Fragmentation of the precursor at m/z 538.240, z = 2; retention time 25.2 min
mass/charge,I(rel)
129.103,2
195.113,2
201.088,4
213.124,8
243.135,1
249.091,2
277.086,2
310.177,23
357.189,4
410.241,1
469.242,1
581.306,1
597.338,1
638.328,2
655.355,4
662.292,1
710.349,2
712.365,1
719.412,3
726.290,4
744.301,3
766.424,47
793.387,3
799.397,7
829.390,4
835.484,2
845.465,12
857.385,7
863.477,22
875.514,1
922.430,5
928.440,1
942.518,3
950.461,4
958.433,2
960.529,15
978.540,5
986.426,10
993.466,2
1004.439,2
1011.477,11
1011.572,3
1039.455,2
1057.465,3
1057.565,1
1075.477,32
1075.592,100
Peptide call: M[+15.9949]ESDKHLEA
Assignment confidence: 0.90
Not ruled out: none
Explained intensity: 24%; Cleavages seen: 8 of 8; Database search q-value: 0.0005; Source protein: Nuclear pore complex protein Nup98-Nup96 (NUP98, P52948); Protein positions: 1626-1634; Species: Homo sapiens
Fragment ions: parent = 1075.48 | b8 = 986.43 | y7 = 799.40 | b7 = 857.39 | b8-CH4SO = 922.43 | b6-H2O = 726.29 | y2-H2O = 201.09 | a7 = 829.39 | b7-CH4SO = 793.39 | b6 = 744.30 | a2 = 249.09 | a8 = 958.43 | b2 = 277.09 | y8 = 928.44 | y5 = 597.34 | y4 = 469.24 | y6 = 712.37

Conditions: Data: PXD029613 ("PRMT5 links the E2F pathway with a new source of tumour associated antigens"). Organism: Homo sapiens. HLA class I complexes immunoprecipitated with W6/32 antibody, eluted with acetic acid, peptides separated on ProSwift RP-1S into two pooled fractions (even/odd), label-free, Orbitrap Fusion Lumos. Sample preparation did not include digestion with a protease. The mass spectrometer was Orbitrap Fusion Lumos.